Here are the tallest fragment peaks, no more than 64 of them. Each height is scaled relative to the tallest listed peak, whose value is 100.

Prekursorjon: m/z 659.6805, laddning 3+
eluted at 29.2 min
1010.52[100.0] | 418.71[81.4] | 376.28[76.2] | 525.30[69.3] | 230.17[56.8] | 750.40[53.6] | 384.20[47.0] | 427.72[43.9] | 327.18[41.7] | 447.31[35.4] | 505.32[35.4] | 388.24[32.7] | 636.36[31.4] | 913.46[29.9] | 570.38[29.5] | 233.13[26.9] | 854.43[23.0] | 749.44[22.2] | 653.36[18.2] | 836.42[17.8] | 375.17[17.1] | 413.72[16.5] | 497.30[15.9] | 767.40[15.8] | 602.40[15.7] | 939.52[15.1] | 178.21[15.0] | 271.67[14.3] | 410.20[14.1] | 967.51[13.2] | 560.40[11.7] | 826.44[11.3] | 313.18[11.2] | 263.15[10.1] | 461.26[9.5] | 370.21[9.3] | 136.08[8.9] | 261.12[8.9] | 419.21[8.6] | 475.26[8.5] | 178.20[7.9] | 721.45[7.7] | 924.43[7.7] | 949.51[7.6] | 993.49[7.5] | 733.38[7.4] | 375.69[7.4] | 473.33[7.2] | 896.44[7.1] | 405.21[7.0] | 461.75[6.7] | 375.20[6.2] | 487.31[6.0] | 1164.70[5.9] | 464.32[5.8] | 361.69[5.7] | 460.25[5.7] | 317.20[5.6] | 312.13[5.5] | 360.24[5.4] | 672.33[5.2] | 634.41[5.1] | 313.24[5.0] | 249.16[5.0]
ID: [TMT6plex]-SAHQNSLPYNMEK[TMT6plex]
How sure: 0.99
PTMs: a TMT 6/10/11-plex tag on the N-terminus and a TMT 6/10/11-plex tag on K13 | Calculated mass: 1976.0191 Da | Cleavages seen: 12 of 12 | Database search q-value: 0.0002 | Protein: Transport and Golgi organization protein 1 homolog (Mia3, Q8BI84) | Organism: Mus musculus | Precursor neutral mass: 1976.020 Da
Peaks accounted for:
| m/z | ion |
|---|---|
| 1010.52 | y6 |
| 418.71 | b6-H2O^2+ |
| 376.28 | y1 |
| 525.30 | b3 |
| 230.17 | whole tag |
| 750.40 | y4 |
| 384.20 | b5^2+ |
| 427.72 | b6^2+ |
| 327.18 | b4^2+ |
| 505.32 | y2 |
| 388.24 | b2 |
| 636.36 | y3 |
| 913.46 | y5 |
| 233.13 | PY-CO internal |
| 854.43 | b6 |
| 653.36 | b4 |
| 836.42 | b6-H2O |
| 375.17 | PYN internal |
| 497.30 | a3 |
| 767.40 | b5 |
| 939.52 | a7 |
| 967.51 | b7 |
| 826.44 | a6 |
| 263.15 | b3^2+ |
| 136.08 | immonium Y |
| 261.12 | PY internal |
| 419.21 | b6-NH3^2+ |
| 475.26 | b7-H2O^2+ |
| 949.51 | b7-H2O |
| 993.49 | y6-NH3 |
| 733.38 | y4-NH3 |
| 375.69 | b5-NH3^2+ |
| 896.44 | y5-NH3 |
| 375.20 | b5-H2O^2+ |
| 487.31 | y2-H2O |
| 317.20 | b1 |
| 360.24 | a2 |

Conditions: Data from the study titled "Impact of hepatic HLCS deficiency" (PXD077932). Species of origin: Mus musculus. Proteins were proteolysed with trypsin. Instrument: Orbitrap Fusion Lumos (fragmentation by HCD).